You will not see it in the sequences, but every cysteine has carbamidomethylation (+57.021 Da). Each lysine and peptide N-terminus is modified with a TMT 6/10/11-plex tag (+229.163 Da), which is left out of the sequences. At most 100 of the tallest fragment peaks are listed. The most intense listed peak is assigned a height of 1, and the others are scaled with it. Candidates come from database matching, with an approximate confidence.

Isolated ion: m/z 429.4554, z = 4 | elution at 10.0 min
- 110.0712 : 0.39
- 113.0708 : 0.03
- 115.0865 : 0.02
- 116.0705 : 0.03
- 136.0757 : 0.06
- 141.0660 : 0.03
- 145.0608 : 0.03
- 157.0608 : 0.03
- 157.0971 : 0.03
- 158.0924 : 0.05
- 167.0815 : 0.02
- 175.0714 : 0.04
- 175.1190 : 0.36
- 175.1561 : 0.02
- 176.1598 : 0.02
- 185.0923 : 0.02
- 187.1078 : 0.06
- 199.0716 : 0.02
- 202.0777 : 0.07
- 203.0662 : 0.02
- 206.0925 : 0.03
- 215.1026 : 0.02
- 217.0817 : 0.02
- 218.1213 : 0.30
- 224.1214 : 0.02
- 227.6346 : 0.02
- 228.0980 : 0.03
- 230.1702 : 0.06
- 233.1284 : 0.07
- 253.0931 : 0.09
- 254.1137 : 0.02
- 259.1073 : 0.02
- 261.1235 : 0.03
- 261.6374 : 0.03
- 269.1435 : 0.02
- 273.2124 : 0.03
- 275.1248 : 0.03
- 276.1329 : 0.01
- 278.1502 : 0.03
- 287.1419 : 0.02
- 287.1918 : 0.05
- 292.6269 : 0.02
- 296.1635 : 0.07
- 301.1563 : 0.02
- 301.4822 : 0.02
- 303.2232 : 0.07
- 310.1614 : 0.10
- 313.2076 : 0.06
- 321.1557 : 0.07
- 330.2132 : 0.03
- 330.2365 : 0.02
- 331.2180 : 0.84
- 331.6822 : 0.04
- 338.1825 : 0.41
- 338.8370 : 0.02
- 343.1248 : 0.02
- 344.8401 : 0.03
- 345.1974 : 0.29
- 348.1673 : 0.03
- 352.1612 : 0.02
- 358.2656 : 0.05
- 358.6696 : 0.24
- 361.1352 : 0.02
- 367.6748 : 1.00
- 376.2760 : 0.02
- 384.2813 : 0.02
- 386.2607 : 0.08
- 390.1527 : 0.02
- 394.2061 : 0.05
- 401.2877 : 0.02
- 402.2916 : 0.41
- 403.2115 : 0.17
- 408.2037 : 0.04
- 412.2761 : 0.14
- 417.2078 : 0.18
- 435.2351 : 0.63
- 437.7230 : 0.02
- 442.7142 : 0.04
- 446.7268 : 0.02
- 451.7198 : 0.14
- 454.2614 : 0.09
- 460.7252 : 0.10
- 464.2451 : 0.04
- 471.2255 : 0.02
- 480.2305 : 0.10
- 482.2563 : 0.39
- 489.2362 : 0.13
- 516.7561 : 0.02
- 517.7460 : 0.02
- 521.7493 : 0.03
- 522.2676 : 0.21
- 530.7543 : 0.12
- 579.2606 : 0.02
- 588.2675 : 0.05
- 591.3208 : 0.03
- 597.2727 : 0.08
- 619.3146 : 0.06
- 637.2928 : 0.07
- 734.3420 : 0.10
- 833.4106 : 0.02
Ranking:
  DHHDVSGTDSPYR (confidence 0.99)
Modifications: only the fixed ones
Chemical formula: C69[13C]4H108N21[15N]O26
Precursor mass error: +0.9 ppm
Intensity explained: 69%
Backbone bonds with an ion: 12 of 12
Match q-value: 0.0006
Identified fragments: imm(H) (110.07); imm(Y) (136.08); internal SG (145.06); internal SP-28 (157.10); y1-17 (158.09); internal SP-18 (167.08); internal DS-28 (175.07); y1 (175.12); internal SP (185.09); internal VS (187.11); internal TD-18 (199.07); internal DS (203.07); internal DV (215.10); internal TD (217.08); y3^2 (218.12); whole tag (230.17); internal PY-28 (233.13); internal HD (253.09); internal PY (261.12); y4^2 (261.64); internal HH (275.12); b3-18^2 (301.16); b3^2 (310.16); y2-17 (321.16); y2 (338.18); b1 (345.20); internal HDV (352.16); b4-18^2 (358.67); internal SGTD (361.14); b4^2 (367.67); internal HHD (390.15); b5-18^2 (408.20); b5^2 (417.21); y3 (435.24); b6-18^2 (451.72); a2 (454.26); b6^2 (460.73); b2-18 (464.25); b7-18^2 (480.23); b2 (482.26); b7^2 (489.24); y4 (522.27); b8-18^2 (530.75); b9-18^2 (588.27); a3 (591.32); b9^2 (597.27); b3 (619.31); y5 (637.29); b4 (734.34); b5 (833.41)

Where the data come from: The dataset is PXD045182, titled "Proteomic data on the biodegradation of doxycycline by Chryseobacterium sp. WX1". Sample origin: Chryseobacterium sp. P567. Conditions of this sample: strain: WX1; material: cells; time: 24 h; medium: doxycycline degradation medium. Cleaved with trypsin. Fragmentation was carried out by HCD, with Orbitrap Exploris 480 as the instrument.